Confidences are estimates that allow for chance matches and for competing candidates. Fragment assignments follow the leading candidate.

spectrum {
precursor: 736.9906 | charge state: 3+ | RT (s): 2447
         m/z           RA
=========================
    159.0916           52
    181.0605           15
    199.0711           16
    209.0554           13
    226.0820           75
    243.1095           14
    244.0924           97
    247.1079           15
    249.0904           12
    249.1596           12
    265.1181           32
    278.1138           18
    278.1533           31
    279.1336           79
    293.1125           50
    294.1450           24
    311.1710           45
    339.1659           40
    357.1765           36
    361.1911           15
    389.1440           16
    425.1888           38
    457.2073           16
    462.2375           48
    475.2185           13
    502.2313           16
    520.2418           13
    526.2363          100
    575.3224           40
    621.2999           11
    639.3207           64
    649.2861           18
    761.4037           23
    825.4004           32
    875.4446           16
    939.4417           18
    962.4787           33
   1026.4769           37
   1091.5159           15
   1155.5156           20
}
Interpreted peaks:
278.1533: y2 +MK
425.1888: y3 +M[+15.9949]
526.2363: y4 +T
639.3207: y5 +L
825.4004: y6 +W
939.4417: y7 +N
1026.4769: y8 +S
1155.5156: y9 +E
244.0924: b2 +EN
357.1765: b3 +I
520.2418: b4 +Y
649.2861: b5 +E
361.1911: y3-CH4SO
462.2375: y4-CH4SO
575.3224: y5-CH4SO
761.4037: y6-CH4SO
875.4446: y7-CH4SO
962.4787: y8-CH4SO
1091.5159: y9-CH4SO
226.0820: b2-H2O
339.1659: b3-H2O
502.2313: b4-H2O
243.1095: internal NQ
249.0904: internal TM[+15.9949]
265.1181: internal YE-CO
278.1138: internal YN
293.1125: internal YE
159.0916: imm. W
First choice: ENIYEYNQESNWLTM[+15.9949]MK
ID confidence: 0.70
Close rivals: ENIYEYNQESNWLTMM[+15.9949]K 0.30
Source protein: Larval serum protein 1 alpha chain (Lsp1alpha, P11995) | Location: 274-290 | Organism: Drosophila melanogaster

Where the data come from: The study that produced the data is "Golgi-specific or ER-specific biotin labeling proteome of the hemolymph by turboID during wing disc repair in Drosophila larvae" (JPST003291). Species of origin: Drosophila melanogaster. The digestion used trypsin. How were the spectra acquired? On Q Exactive, using HCD.